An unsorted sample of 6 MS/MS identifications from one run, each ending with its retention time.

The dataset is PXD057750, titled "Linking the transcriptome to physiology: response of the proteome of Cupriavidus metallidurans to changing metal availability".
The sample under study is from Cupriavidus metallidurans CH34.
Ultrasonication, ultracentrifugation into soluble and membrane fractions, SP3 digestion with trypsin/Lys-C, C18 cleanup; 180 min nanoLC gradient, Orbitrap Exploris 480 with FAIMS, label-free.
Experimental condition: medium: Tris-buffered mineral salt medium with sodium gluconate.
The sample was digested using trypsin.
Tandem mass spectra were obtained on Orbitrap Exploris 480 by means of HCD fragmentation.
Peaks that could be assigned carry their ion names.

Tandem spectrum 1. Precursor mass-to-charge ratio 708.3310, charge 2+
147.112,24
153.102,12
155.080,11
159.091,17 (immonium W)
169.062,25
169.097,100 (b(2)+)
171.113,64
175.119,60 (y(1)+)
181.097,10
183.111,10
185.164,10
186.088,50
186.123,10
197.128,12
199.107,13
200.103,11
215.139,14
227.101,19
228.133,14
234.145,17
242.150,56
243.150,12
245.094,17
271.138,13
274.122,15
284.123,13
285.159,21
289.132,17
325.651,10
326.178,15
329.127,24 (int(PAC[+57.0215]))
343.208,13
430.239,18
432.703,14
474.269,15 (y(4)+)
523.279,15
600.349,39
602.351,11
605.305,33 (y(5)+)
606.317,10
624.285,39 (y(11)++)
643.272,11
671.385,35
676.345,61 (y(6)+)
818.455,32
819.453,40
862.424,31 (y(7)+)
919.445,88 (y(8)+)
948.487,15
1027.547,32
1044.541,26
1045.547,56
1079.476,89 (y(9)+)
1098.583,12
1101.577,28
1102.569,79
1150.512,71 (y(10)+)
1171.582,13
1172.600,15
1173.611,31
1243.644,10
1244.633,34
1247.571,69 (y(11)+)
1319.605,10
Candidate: PAPAC[+57.0215]GWAMGIER
Reliability: 99%
Retention time: 74.4 min

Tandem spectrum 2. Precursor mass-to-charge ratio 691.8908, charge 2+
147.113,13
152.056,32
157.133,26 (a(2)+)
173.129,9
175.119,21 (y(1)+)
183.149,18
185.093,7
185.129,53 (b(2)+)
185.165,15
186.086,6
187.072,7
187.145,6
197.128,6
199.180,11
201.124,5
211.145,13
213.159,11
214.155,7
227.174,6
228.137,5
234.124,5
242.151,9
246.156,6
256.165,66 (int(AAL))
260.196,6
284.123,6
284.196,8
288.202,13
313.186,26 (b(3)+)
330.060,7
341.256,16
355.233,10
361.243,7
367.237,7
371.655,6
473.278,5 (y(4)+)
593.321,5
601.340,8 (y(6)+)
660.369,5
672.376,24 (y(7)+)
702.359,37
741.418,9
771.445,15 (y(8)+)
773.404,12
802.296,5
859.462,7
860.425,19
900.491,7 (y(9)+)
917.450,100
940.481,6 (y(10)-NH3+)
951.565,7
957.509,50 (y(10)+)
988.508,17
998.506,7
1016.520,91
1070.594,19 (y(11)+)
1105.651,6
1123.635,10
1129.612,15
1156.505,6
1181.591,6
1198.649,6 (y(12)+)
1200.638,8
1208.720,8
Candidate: LAQIGEVAGAALNR
Reliability: 99%
Retention time: 77.2 min

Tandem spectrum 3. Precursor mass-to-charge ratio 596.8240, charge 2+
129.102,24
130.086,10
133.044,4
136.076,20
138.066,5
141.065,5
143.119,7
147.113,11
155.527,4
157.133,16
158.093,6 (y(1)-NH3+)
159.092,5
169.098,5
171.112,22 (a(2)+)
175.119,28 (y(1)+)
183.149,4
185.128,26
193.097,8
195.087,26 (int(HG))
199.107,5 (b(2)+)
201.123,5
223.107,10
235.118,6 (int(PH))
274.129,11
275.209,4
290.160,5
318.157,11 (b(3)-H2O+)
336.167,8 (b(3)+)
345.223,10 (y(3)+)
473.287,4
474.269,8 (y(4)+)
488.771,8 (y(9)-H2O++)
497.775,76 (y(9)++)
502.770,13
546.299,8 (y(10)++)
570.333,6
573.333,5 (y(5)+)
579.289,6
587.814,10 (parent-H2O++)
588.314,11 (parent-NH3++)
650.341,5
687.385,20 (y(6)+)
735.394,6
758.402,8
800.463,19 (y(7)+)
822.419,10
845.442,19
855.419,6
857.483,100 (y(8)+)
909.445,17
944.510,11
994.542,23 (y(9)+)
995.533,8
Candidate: TPHGINVEGLR
Reliability: 99%
Retention time: 46.3 min

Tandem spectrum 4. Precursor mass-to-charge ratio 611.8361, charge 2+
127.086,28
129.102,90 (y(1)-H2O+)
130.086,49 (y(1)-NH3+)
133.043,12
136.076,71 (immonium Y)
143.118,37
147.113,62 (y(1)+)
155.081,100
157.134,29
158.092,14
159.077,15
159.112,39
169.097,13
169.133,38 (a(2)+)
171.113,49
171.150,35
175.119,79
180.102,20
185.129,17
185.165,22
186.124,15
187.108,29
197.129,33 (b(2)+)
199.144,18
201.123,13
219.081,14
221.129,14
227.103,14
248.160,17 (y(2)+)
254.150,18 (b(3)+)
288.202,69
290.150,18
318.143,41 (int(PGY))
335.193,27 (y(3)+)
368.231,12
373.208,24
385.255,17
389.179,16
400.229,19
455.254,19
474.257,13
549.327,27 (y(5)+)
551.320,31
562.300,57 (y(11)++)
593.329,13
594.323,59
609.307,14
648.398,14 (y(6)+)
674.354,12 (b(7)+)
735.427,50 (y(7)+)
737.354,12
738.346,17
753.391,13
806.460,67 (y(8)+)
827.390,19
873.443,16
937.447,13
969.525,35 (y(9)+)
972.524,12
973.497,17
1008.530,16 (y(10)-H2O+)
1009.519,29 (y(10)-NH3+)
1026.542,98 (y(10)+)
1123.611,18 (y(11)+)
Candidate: VPGYASVTLSTK
Reliability: 99%
Retention time: 59.1 min

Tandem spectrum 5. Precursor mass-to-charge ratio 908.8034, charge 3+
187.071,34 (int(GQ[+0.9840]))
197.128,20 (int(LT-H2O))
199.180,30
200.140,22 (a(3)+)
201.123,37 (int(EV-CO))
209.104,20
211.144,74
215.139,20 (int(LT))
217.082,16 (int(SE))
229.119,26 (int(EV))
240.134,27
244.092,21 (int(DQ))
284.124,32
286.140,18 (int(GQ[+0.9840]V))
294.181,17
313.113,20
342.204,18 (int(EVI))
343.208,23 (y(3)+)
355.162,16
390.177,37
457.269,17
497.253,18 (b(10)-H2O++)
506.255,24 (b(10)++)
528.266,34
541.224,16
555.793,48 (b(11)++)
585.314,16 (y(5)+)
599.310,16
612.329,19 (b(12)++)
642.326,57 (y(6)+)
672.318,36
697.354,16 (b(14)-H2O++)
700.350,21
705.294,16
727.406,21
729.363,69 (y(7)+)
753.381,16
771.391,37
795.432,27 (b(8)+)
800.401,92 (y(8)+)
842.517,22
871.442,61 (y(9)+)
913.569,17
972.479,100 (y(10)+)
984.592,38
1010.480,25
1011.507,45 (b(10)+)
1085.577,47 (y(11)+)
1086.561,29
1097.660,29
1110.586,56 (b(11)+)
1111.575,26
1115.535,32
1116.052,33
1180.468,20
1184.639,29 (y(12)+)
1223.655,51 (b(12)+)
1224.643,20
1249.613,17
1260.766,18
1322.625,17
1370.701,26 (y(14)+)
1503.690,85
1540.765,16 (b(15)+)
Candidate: AGVKPDQVSEVIMGQ[+0.9840]VLTAASGQNPAR
Reliability: 98%
Retention time: 138.6 min

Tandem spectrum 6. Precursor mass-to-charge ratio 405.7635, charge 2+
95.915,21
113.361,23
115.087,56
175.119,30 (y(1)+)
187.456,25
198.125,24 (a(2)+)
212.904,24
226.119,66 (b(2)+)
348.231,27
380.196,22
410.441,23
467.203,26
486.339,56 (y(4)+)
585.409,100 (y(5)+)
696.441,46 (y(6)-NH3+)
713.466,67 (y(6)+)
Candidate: PQVLVVR
Reliability: 98%
Retention time: 154.0 min